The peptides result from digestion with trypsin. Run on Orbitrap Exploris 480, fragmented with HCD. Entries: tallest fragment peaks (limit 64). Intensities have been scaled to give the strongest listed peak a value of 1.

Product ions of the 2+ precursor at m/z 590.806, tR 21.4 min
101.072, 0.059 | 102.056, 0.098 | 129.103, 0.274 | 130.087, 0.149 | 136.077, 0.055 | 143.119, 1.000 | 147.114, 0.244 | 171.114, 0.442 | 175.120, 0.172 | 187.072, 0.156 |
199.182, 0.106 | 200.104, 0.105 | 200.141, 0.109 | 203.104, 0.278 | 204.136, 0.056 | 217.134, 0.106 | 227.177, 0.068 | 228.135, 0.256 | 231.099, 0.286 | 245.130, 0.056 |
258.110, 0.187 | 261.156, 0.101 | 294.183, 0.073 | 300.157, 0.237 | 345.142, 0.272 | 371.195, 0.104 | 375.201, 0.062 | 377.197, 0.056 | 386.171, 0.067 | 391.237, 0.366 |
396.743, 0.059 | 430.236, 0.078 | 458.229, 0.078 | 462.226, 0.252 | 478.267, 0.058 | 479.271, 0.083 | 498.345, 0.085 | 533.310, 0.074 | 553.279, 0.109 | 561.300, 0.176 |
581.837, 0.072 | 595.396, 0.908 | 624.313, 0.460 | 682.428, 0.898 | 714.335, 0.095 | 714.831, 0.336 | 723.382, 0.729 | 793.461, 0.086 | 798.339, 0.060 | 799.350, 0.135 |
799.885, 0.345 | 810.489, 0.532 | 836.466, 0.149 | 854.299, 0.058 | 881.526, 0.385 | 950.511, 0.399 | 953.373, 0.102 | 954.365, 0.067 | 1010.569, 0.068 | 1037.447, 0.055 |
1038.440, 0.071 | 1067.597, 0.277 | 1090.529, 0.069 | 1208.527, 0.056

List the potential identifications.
{"TENIVANYTR": "near certain, 99%"}

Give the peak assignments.
m/z 102.056: imm E
m/z 136.077: imm Y
m/z 175.120: y1
m/z 203.104: a2
m/z 231.099: b2
m/z 345.142: b3
m/z 458.229: b4
m/z 553.279: y4
m/z 624.313: y5
m/z 723.382: y6
m/z 836.466: y7
m/z 950.511: y8
Another precursor seems to contribute: IGEAQSPPLIR/2 at m/z 590.84, with b2 171.114, b3 300.157, b4 371.195, y4 498.345, y5 595.396, y6 682.428, y7 810.489, y8 881.526, y9 1010.569, y10 1067.597